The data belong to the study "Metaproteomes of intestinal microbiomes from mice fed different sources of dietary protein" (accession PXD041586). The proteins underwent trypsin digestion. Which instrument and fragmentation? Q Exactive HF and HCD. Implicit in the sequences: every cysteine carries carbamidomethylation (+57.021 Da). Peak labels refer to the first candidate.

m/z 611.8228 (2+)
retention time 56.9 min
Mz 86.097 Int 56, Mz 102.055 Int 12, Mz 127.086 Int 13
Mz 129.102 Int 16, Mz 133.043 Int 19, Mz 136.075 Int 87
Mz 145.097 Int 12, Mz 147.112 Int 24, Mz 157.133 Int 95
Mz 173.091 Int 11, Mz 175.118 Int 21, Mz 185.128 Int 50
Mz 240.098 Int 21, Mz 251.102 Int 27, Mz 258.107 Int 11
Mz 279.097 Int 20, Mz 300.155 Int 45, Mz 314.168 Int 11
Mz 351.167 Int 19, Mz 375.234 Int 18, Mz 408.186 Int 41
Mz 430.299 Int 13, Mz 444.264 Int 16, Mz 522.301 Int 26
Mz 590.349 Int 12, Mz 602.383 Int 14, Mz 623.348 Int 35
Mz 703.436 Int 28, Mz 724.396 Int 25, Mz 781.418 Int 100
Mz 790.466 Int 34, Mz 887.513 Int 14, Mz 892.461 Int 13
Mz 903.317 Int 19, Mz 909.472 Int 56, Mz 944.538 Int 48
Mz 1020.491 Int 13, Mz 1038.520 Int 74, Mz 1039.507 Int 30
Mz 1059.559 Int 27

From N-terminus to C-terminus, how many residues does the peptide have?
12 residues in total.

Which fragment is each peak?
mz,ion
147.11,y1
430.30,y4
602.38,y6
703.44,y7
790.47,y8
887.51,y9
444.26,y9++
944.54,y10
1059.56,y11
279.10,b2
129.10,y1-H2O
251.10,a2
86.10,L/I immonium
136.08,Y immonium

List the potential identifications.
YDGPSTTAGLLK 0.90

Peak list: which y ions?
y1, y4, y6, y7, y8, y9, y10 and y11.

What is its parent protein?
CUB and zona pellucida-like domain-containing protein 1 (Cuzd1, P70412, Mus musculus), residues 215 to 226.

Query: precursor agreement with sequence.
Theoretical m/z = 611.8193, thus error = +5.7 ppm.

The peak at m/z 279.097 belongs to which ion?
The peak at m/z 279.097 is the ion b2, which here means the first 2 residues (YD), charge 1+.